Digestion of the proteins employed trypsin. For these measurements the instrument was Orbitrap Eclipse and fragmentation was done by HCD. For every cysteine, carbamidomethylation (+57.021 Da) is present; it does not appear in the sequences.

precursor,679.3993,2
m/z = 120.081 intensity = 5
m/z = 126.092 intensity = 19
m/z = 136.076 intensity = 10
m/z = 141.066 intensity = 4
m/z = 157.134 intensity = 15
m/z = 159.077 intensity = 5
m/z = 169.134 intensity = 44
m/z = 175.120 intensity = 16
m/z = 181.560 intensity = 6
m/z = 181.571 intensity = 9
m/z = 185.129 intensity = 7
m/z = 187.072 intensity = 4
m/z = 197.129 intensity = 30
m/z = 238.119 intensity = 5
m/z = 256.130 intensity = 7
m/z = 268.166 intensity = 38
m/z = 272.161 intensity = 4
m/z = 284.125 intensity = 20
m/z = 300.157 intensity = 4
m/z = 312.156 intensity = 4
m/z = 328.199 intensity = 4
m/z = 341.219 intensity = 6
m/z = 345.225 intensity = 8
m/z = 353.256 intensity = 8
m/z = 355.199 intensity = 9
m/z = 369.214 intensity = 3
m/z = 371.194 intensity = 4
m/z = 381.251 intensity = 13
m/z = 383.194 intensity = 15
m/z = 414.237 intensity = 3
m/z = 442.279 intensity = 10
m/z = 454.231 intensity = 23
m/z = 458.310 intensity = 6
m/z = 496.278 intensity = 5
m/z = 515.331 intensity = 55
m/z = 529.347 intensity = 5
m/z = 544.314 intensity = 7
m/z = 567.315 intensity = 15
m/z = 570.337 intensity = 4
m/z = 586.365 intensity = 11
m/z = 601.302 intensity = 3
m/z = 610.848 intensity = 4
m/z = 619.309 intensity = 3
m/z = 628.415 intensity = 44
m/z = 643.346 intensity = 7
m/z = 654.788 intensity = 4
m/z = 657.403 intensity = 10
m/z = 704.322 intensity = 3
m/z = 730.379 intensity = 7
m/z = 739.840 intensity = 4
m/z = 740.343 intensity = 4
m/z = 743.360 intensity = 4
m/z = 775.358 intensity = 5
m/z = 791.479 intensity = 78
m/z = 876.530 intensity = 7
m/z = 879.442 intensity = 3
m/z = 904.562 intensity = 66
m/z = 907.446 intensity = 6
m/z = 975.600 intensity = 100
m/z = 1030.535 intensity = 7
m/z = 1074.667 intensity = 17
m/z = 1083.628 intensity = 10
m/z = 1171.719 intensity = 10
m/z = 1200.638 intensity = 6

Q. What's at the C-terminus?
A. Arginine, symbol R.

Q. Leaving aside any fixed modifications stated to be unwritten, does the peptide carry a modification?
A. Yes. Mods: acetylation on K11.

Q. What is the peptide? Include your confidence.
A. ADPVALYLGLK(+42.01)R
Confidence: 99%
Other candidates: -

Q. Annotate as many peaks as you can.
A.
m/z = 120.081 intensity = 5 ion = ?
m/z = 126.092 intensity = 19 ion = immonium K(ac)-NH3
m/z = 136.076 intensity = 10 ion = immonium Y
m/z = 141.066 intensity = 4 ion = ?
m/z = 157.134 intensity = 15 ion = internal AL-CO
m/z = 159.077 intensity = 5 ion = a2
m/z = 169.134 intensity = 44 ion = internal PV-CO
m/z = 175.120 intensity = 16 ion = y1
m/z = 181.560 intensity = 6 ion = ?
m/z = 181.571 intensity = 9 ion = ?
m/z = 185.129 intensity = 7 ion = internal AL
m/z = 187.072 intensity = 4 ion = b2
m/z = 197.129 intensity = 30 ion = internal PV
m/z = 238.119 intensity = 5 ion = ?
m/z = 256.130 intensity = 7 ion = a3
m/z = 268.166 intensity = 38 ion = internal PVA
m/z = 272.161 intensity = 4 ion = ?
m/z = 284.125 intensity = 20 ion = b3
m/z = 300.157 intensity = 4 ion = ?
m/z = 312.156 intensity = 4 ion = internal DPV
m/z = 328.199 intensity = 4 ion = y2-NH3
m/z = 341.219 intensity = 6 ion = internal GLK(+42.01)
m/z = 345.225 intensity = 8 ion = y2
m/z = 353.256 intensity = 8 ion = ?
m/z = 355.199 intensity = 9 ion = a4
m/z = 369.214 intensity = 3 ion = ?
m/z = 371.194 intensity = 4 ion = ?
m/z = 381.251 intensity = 13 ion = internal PVAL
m/z = 383.194 intensity = 15 ion = b4
m/z = 414.237 intensity = 3 ion = ?
m/z = 442.279 intensity = 10 ion = ?
m/z = 454.231 intensity = 23 ion = b5
m/z = 458.310 intensity = 6 ion = y3
m/z = 496.278 intensity = 5 ion = ?
m/z = 515.331 intensity = 55 ion = y4
m/z = 529.347 intensity = 5 ion = ?
m/z = 544.314 intensity = 7 ion = internal PVALY
m/z = 567.315 intensity = 15 ion = b6
m/z = 570.337 intensity = 4 ion = ?
m/z = 586.365 intensity = 11 ion = y10(2+)
m/z = 601.302 intensity = 3 ion = ?
m/z = 610.848 intensity = 4 ion = ?
m/z = 619.309 intensity = 3 ion = ?
m/z = 628.415 intensity = 44 ion = y5
m/z = 643.346 intensity = 7 ion = ?
m/z = 654.788 intensity = 4 ion = ?
m/z = 657.403 intensity = 10 ion = internal PVALYL
m/z = 704.322 intensity = 3 ion = ?
m/z = 730.379 intensity = 7 ion = b7
m/z = 739.840 intensity = 4 ion = ?
m/z = 740.343 intensity = 4 ion = ?
m/z = 743.360 intensity = 4 ion = ?
m/z = 775.358 intensity = 5 ion = ?
m/z = 791.479 intensity = 78 ion = y6
m/z = 876.530 intensity = 7 ion = ?
m/z = 879.442 intensity = 3 ion = ?
m/z = 904.562 intensity = 66 ion = y7
m/z = 907.446 intensity = 6 ion = ?
m/z = 975.600 intensity = 100 ion = y8
m/z = 1030.535 intensity = 7 ion = ?
m/z = 1074.667 intensity = 17 ion = y9
m/z = 1083.628 intensity = 10 ion = ?
m/z = 1171.719 intensity = 10 ion = y10
m/z = 1200.638 intensity = 6 ion = ?

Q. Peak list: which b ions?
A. b2, b3, b4, b5, b6 and b7.

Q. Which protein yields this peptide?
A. DNA-directed RNA polymerases I, II, and III subunit RPABC1 (RPB5, P20434), residues 181 to 192.

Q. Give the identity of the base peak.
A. The signal at m/z 975.600 corresponds to y8, namely the last 8 residues (ALYLGLKR), charge 1+.